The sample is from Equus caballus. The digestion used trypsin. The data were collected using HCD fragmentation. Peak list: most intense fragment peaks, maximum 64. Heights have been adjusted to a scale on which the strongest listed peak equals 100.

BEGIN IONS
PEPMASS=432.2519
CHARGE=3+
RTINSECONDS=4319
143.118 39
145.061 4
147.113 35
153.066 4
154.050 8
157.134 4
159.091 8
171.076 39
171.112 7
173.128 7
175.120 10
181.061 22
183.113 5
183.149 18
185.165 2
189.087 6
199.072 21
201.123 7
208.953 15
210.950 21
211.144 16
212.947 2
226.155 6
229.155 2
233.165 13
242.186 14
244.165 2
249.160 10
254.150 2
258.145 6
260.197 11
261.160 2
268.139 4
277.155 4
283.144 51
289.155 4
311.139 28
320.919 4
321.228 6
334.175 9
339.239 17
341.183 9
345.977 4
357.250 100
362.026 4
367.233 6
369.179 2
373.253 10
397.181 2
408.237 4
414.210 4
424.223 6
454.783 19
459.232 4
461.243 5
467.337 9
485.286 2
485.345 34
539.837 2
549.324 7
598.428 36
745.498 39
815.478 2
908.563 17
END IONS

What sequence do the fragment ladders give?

The 3+ precursor ion, m/z 432.2519, has neutral mass 1293.734 Da.

y ladder as read from the C-terminus, with water plus a proton (19.018) as the base:
y1 147.113: +128.095 = K
y2 260.197: +113.084 = L/I
y3 357.250: +97.053 = P
y4 485.345: +128.095 = K
y5 598.428: +113.083 = L/I
y6 745.498: +147.070 = F
y7 908.563: +163.065 = Y
From the last y ion to the intact peptide (MH+): 386.18 = a gap of unknown composition

Combined: (386.18 Da)YFLKPLK. These steps give only the mass of each gap. Mass does not tell L from I, so L stands for either.

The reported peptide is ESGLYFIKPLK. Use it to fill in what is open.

The gap of 386.18 is ESGL, calculated 386.180.
Its calculated mass is 1293.733 Da, and the precursor gives 1293.734.

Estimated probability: 99%
Peaks accounted for:
m/z 143.118: int(GL-CO)
m/z 145.061: int(SG)
m/z 147.113: y_1
m/z 171.112: int(GL)
m/z 183.149: int(PL-CO)
m/z 189.087: a_2
m/z 199.072: b_2-H2O
m/z 211.144: int(PL)
m/z 226.155: int(KP)
m/z 233.165: int(FI-CO)
m/z 242.186: y_2-H2O
m/z 249.160: int(LY-CO)
m/z 258.145: int(SGL)
m/z 260.197: y_2
m/z 261.160: int(FI)
m/z 277.155: int(LY)
m/z 283.144: int(YF-CO)
m/z 311.139: int(YF)
m/z 334.175: int(GLY)
m/z 339.239: y_3-H2O
m/z 357.250: y_3
m/z 369.179: b_4-H2O
m/z 373.253: y_6^2+
m/z 424.223: int(LYF)
m/z 454.783: y_7^2+
m/z 461.243: b_8-NH3^2+
m/z 467.337: y_4-H2O
m/z 485.345: y_4
m/z 539.837: y_9^2+
m/z 598.428: y_5
m/z 745.498: y_6
m/z 908.563: y_7